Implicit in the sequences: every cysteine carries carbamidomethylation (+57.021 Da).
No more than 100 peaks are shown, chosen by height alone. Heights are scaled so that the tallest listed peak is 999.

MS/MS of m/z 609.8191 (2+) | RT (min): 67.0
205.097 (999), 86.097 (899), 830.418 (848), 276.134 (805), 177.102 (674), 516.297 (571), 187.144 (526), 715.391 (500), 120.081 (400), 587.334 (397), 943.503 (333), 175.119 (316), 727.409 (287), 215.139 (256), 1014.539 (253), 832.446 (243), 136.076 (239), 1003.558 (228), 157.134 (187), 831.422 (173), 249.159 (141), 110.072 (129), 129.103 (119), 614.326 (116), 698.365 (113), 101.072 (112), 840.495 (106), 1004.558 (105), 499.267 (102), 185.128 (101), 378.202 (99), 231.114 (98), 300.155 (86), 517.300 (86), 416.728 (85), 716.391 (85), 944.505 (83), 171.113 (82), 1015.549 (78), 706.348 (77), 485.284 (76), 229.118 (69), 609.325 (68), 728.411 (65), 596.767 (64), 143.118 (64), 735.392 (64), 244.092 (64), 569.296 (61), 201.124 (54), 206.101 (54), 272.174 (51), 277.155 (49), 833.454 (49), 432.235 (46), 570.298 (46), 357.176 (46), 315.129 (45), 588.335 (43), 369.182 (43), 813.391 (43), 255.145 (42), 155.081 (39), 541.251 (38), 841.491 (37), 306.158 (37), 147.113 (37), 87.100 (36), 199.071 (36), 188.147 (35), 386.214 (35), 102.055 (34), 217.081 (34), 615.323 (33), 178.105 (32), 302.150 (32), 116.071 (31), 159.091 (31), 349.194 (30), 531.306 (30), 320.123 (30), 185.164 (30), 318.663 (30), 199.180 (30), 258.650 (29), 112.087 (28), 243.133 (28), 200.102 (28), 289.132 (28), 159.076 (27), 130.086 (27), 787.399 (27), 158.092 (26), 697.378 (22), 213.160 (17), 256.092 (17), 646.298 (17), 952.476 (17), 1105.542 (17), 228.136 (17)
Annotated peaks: 86.097: immonium L/I, 87.100: immonium L/I iso1, 101.072: immonium Q, 112.087: immonium R-17, 120.081: immonium F, 157.134: int. AL-28, 158.092: y1-17, 175.119: y1, 177.102: a2, 178.105: a2 iso1, 185.128: int. AL, 200.102: int. QA, 201.124: int. LD-28, 205.097: b2, 206.101: b2 iso1, 229.118: int. LD, 244.092: int. DQ, 276.134: b3, 289.132: y2-17, 300.155: int. ALD, 306.158: y2, 315.129: int. DQA, 357.176: int. LDQ, 499.267: y4-17, 516.297: y4, 517.300: y4 iso1, 587.334: y5, 588.335: y5 iso1, 698.365: y6-17, 715.391: y6, 716.391: y6 iso1, 813.391: y7-17, 830.418: y7, 831.422: y7 iso1, 943.503: y8, 944.505: y8 iso1, 1014.539: y9, 1015.549: y9 iso1
Peptide: GFALDQAPLMR
Posterior probability: 99%
Formula: C54H87N15O15S; Calculated mass: 1217.6227 Da; Share of listed intensity explained: 66%; Cleavages seen: 8 of 10; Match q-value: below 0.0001; Protein match: Non-ribosomal peptide synthase (MXAN_4595, Q1D3L0); Species: Myxococcus xanthus; Observed mass: 1217.624 Da; Stretches of unproven order: G1-F2, P8-L9
Probably mixed in: TIYILEVNPR (2+, m/z 609.35): 215.139: b2, 272.174: y2, 378.202: b3, 386.214: y3, 485.284: y4, 614.326: y5, 727.409: y6, 840.495: y7, 1003.558: y8

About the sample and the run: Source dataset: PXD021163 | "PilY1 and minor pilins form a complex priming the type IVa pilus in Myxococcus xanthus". The biological source of the sample is Myxococcus xanthus DK 1622. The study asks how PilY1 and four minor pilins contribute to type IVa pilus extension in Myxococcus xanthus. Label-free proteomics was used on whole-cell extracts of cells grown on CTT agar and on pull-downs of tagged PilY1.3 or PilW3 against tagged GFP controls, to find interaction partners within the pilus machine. Sample conditions: strain: DK1622 derivative. Cleaved with trypsin. Run on Q Exactive.